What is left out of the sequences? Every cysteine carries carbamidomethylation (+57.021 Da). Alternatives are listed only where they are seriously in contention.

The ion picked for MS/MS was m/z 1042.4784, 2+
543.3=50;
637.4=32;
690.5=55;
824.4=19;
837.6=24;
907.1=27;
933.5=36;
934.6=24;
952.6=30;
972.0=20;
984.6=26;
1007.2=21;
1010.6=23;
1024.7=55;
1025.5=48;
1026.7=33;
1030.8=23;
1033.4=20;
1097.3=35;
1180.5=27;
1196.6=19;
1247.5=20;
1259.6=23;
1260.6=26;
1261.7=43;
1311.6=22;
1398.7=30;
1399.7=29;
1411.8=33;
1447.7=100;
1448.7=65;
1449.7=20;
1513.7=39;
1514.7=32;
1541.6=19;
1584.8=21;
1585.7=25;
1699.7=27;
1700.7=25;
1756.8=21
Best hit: ASLLDADSDDEDFFLTGPR
Match confidence: 0.99
Not ruled out: none
Mods: none; Chemical formula: C90H134N22O35; Explained intensity: 42%; Measured neutral mass: 2082.942 Da; Residues the ladder does not order: S2-L3, D10-E11, L15-R19
Identified fragments:
543.3=50 y5;
637.4=32 unassigned;
690.5=55 y6;
824.4=19 unassigned;
837.6=24 y7;
907.1=27 y16++;
933.5=36 unassigned;
934.6=24 unassigned;
952.6=30 y8;
972.0=20 unassigned;
984.6=26 unassigned;
1007.2=21 y18++;
1010.6=23 unassigned;
1024.7=55 unassigned;
1025.5=48 unassigned;
1026.7=33 unassigned;
1030.8=23 unassigned;
1033.4=20 p-H2O++;
1097.3=35 unassigned;
1180.5=27 unassigned;
1196.6=19 y10;
1247.5=20 b12;
1259.6=23 unassigned;
1260.6=26 unassigned;
1261.7=43 unassigned;
1311.6=22 y11;
1398.7=30 y12;
1399.7=29 y12 isotope;
1411.8=33 unassigned;
1447.7=100 unassigned;
1448.7=65 unassigned;
1449.7=20 unassigned;
1513.7=39 y13;
1514.7=32 y13 isotope;
1541.6=19 b14;
1584.8=21 y14;
1585.7=25 y14 isotope;
1699.7=27 y15;
1700.7=25 y15 isotope;
1756.8=21 unassigned

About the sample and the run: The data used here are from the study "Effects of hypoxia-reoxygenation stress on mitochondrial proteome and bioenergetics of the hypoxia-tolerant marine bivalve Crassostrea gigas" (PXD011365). Taxonomy: Magallana gigas. Conditions of this sample: material: gill mitochondria; extract: phosphoprotein-enriched mitochondrial proteins. Proteolytic enzyme: trypsin. Which fragmentation method? CID. Expect fragment mass errors of up to 0.5 m/z.